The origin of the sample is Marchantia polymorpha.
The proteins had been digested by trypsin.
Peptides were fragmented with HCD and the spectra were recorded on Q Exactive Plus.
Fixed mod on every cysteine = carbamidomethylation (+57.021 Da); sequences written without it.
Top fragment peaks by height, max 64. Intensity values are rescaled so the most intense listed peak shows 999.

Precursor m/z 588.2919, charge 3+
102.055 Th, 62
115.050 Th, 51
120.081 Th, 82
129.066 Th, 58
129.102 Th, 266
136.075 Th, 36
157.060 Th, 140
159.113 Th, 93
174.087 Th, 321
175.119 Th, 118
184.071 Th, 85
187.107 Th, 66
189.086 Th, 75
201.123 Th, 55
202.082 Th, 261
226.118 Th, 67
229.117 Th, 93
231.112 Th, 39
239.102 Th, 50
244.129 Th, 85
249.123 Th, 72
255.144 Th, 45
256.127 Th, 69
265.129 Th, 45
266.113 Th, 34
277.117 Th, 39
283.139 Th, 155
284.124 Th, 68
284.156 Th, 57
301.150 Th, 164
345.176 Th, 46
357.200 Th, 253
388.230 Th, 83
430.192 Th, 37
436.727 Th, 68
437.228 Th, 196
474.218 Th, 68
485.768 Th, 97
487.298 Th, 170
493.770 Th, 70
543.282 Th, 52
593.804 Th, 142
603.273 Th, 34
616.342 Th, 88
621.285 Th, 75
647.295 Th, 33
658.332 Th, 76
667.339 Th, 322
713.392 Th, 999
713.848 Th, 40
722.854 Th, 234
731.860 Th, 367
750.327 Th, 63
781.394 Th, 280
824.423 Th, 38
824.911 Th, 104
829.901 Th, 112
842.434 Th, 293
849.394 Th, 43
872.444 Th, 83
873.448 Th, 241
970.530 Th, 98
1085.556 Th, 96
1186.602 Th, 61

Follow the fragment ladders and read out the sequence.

The precursor has m/z 588.2919 and charge 3+, which gives a neutral mass of 1761.854 Da.

y ladder, starting at 19.018 for water plus a proton, read from the C-terminus:
y1 175.119: +156.101 = R
y3 388.230: +213.111 = a gap that may be G + R, or N + V (this step gives no order)
y4 487.298: +99.068 = V
y5 616.342: +129.044 = E
y6 713.392: +97.050 = P
y7 842.434: +129.042 = E
y8 970.530: +128.096 = K
y9 1085.556: +115.026 = D
y10 1186.602: +101.046 = T
Mass difference, last y ion to MH+: 576.26 = a stretch of undetermined residues

Reading the b ions from the N-terminus, with a proton (1.007) as the start:
b2 202.082: +201.075 = a gap that may be N + S (this step gives no order)
b3 301.150: +99.068 = V
b4 430.192: +129.042 = E

Joining the ladders at b 430.192 and y 1186.602: 147.07 = F

Putting the steps together: [201.075]VEFTDKEPEV[213.111]R. This is not a full sequence.

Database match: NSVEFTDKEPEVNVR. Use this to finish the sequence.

201.075: NS, 201.075 by calculation
213.111: NV, 213.111 by calculation
Calculated mass 1761.853 Da; observed 1761.854 Da.

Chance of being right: 0.99
Peak assignments: 102.055 [E immonium]; 120.081 [F immonium]; 159.113 [int. SV-CO]; 174.087 [a2]; 175.119 [y1]; 184.071 [b2-H2O]; 187.107 [int. SV]; 201.123 [int. VE-CO]; 202.082 [b2]; 229.117 [int. VE]; 231.112 [int. FT-H2O]; 244.129 [int. DK]; 249.123 [int. FT]; 277.117 [int. EF]; 283.139 [b3-H2O]; 284.124 [b3-NH3]; 301.150 [b3]; 345.176 [int. TDK]; 357.200 [y6^2]; 388.230 [y3]; 430.192 [b4]; 474.218 [int. TDKE]; 485.768 [y8^2]; 487.298 [y4]; 543.282 [y9^2]; 593.804 [y10^2]; 616.342 [y5]; 658.332 [y11-H2O^2]; 667.339 [y11^2]; 713.392 [y6]; 722.854 [y12-H2O^2]; 731.860 [y12^2]; 781.394 [y13^2]; 824.423 [y7-H2O]; 824.911 [y14^2]; 842.434 [y7]; 970.530 [y8]; 1085.556 [y9]; 1186.602 [y10]